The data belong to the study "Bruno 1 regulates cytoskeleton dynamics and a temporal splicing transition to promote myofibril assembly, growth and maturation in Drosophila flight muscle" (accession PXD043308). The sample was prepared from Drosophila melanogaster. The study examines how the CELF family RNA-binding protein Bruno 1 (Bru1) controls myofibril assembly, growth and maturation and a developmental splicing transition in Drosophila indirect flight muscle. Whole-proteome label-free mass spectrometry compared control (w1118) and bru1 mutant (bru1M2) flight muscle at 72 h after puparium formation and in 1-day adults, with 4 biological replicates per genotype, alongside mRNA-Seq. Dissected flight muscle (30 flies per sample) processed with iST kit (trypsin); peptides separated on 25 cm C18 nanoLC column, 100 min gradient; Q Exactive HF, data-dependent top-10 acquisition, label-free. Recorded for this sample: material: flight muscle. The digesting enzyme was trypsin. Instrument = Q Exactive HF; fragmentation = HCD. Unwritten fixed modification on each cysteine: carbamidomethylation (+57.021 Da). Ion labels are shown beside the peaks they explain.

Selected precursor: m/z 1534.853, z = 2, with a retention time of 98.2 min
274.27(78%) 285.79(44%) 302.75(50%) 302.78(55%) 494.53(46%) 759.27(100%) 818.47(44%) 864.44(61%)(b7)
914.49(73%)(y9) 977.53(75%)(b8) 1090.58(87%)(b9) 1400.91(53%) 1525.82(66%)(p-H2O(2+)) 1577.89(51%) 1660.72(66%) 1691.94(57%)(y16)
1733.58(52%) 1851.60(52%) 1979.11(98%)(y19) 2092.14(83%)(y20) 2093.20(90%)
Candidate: HSFEIIHLLTGENPLQILVSAIINSGPR
Confidence: 0.60
Other contenders: -